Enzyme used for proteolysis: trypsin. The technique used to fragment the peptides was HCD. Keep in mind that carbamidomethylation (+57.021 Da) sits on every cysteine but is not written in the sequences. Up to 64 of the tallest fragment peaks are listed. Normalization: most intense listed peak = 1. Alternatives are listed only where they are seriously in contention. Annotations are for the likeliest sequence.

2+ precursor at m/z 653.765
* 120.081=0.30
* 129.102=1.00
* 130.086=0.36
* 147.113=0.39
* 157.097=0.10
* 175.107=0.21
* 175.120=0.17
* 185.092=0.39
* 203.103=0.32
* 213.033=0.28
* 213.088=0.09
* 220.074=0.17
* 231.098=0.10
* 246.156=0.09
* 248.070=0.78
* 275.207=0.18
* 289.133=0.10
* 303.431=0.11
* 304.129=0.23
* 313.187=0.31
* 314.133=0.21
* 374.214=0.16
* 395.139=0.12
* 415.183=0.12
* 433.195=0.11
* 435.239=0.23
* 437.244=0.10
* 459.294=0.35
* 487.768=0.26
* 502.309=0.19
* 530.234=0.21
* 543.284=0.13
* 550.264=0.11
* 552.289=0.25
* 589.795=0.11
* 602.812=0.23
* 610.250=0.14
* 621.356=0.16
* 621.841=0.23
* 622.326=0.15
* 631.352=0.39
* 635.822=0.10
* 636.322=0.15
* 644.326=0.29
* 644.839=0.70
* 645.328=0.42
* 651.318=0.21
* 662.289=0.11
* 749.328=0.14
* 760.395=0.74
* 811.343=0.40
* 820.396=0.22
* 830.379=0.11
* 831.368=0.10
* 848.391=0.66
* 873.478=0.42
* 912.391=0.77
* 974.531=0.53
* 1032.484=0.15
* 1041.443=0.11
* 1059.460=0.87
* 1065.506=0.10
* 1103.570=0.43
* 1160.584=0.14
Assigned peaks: 147.113 y1 +K; 275.207 y2 +K; 435.239 y3 +C; 550.264 y4 +D; 651.318 y5 +T; 811.343 y6 +C; 912.391 y7 +T; 1059.460 y8 +F; 530.234 y8++; 610.250 y9++ +C; 248.070 b2 +SC; 395.139 b3 +F; 129.102 y1-H2O; 130.086 y1-NH3; 1041.443 y8-H2O; 220.074 a2; 120.081 Imm-F
Interpretation: SCFTCTDCKK (confidence 99%)
PTMs: only the fixed ones
Monoisotopic mass: 1305.5152 Da
Bonds covered: 9 of 9
Neutral mass: 1305.515 Da
Order taken from the database: none